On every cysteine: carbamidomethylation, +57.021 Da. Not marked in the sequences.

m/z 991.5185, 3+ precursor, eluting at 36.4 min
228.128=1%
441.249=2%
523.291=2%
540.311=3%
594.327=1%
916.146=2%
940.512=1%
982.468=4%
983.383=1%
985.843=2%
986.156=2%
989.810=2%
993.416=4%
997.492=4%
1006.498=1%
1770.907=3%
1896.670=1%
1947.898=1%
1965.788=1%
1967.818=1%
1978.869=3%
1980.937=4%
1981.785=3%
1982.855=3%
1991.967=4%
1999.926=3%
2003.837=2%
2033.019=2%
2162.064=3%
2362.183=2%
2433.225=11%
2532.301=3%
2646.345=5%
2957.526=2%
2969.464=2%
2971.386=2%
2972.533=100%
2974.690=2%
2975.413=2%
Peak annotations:
- 2033.019: y19
- 2162.064: y20
- 2362.183: y22
- 2433.225: y23
- 2532.301: y24
- 2646.345: y25
- 441.249: b5
- 540.311: b6
- 940.512: b10
- 523.291: b6-NH3
- 594.327: b7-NH3
- 985.843: precursor-NH3+++
- 2972.533: precursor
Best candidate: GAVVNVASIEGLQGHHHSQLGTIAYNTAK - uncertain, 60%

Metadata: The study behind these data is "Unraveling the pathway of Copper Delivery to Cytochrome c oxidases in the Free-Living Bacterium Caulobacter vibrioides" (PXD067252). The sample under study is from Caulobacter vibrioides NA1000. Sample details: strain: NA1000; material: whole cells. Proteolysis was carried out with trypsin. What were the spectra measured on? timsTOF Pro.